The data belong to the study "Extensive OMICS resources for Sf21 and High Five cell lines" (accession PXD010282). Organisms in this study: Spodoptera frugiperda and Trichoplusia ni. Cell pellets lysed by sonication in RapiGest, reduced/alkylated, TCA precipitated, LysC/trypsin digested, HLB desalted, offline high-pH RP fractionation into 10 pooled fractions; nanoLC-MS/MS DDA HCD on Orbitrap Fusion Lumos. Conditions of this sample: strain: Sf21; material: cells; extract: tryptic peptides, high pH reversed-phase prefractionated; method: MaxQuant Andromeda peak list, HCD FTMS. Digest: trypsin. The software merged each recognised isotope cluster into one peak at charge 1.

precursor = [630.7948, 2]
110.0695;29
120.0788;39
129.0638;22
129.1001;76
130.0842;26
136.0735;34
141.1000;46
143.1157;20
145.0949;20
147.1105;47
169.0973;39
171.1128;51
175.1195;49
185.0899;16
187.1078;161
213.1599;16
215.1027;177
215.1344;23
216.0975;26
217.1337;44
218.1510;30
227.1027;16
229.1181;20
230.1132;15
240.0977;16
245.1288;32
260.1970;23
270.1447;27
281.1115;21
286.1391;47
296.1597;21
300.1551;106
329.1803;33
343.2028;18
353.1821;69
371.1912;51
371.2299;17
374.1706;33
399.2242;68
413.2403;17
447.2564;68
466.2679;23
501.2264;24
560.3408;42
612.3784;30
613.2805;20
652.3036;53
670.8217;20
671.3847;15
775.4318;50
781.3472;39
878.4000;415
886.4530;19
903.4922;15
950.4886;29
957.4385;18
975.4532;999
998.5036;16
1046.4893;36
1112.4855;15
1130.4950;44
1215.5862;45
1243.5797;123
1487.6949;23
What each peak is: 175.1195 [y1], 652.3036 [y5], 781.3472 [y6], 878.4000 [y7], 975.4532 [y8], 1046.4893 [y9], 215.1027 [b2], 286.1391 [b3], 957.4385 [b9], 187.1078 [a2], 169.0973 [internal AP], 171.1128 [internal VA], 227.1027 [internal PE]
Top candidate: DVAPPESAW(kyn)ER (moderate, 80%)